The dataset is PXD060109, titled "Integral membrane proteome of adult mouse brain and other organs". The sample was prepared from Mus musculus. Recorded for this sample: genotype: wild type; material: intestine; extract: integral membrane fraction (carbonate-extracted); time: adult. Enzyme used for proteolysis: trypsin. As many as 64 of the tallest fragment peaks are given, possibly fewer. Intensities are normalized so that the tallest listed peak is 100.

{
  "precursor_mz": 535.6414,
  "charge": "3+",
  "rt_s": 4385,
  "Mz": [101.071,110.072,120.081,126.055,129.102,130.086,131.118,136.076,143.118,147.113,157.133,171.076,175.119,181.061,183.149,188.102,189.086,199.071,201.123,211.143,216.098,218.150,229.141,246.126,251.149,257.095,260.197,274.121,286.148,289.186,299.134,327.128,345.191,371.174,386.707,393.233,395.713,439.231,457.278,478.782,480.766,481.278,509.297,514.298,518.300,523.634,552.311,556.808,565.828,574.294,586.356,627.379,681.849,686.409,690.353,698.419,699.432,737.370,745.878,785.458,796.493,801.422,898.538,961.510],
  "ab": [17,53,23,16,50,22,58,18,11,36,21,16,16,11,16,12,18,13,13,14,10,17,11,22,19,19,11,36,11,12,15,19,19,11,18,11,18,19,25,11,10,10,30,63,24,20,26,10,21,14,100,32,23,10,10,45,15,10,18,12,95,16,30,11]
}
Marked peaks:
101.071,a1
110.072,imm(H)
129.102,y1-H2O
130.086,y1-NH3
147.113,y1
188.102,a2
199.071,b2-NH3
201.123,y2-NH3
216.098,b2
218.150,y2
229.141,y5++
251.149,internal IH
289.186,y3
327.128,b4-NH3
345.191,b7-H2O++
395.713,b8-H2O++
439.231,b5-H2O
457.278,y5
480.766,b10-H2O++
509.297,y11-H2O++
514.298,y6
518.300,y11++
552.311,b6-H2O
627.379,y7
686.409,y15-H2O++
690.353,b7-NH3
698.419,y8
898.538,y10
961.510,b10-NH3
Peptide candidates:
1) QSGAIIHTVALGPAAAK, probability 99%
Modifications: none
Mass error: -1.4 ppm
Matched intensity: 47%
Bonds covered: 10 of 16
Source protein: Calcium-activated chloride channel regulator 1 (Clca1, Q9D7Z6)
Organism: Mus musculus
Neutral mass: 1603.902 Da